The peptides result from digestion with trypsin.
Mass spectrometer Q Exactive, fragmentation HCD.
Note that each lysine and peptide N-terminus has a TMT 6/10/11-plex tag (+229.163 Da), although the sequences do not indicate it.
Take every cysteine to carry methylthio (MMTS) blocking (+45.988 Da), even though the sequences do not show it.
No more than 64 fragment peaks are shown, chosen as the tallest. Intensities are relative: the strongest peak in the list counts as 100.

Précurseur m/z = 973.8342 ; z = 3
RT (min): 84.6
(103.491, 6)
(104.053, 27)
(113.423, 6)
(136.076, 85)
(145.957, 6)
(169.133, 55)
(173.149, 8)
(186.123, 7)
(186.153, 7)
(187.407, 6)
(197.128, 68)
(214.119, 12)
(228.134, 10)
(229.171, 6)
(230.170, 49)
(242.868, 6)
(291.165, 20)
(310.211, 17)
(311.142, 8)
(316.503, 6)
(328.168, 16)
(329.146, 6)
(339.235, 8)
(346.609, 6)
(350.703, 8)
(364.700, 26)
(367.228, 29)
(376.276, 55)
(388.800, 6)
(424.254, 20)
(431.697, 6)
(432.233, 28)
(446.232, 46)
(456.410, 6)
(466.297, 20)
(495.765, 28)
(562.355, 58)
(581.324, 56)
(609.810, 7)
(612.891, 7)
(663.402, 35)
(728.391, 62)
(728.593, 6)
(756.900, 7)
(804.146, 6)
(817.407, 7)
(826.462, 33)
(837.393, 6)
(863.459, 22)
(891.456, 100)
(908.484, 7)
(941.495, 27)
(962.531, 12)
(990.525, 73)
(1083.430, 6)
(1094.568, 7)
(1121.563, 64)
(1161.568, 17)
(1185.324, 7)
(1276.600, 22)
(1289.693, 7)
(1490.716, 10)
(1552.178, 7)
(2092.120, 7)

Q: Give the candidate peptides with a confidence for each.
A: HVDFYVMPVINVDGYDYTWK (almost certain)

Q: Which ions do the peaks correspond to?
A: 104.053 is M immonium; 136.076 is Y immonium; 169.133 is PV-CO internal; 186.123 is NV-CO internal; 197.128 is PV internal; 214.119 is NV internal; 228.134 is IN internal; 230.170 is tag ion; 291.165 is b3 2+; 310.211 is PVI internal; 328.168 is VMP internal; 329.146 is NVD internal; 339.235 is a1; 364.700 is b4 2+; 367.228 is b1; 376.276 is y1; 424.254 is PVIN internal; 446.232 is b5 2+; 466.297 is b2; 495.765 is b6 2+; 562.355 is y2; 581.324 is b3; 609.810 is b8 2+; 663.402 is y3; 728.391 is b4; 826.462 is y4; 863.459 is a5; 891.456 is b5; 941.495 is y5; 962.531 is a6; 990.525 is b6; 1121.563 is b7; 1161.568 is y7; 1276.600 is y8

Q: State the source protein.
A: Carboxypeptidase B2 (CPB2, G1TET0), residues 212 to 231.

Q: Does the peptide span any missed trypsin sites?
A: None present.

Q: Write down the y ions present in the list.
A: y1, y2, y3, y4, y5, y7 and y8.

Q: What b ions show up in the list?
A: b1, b2, b3, b4, b5, b6, b7 and b8.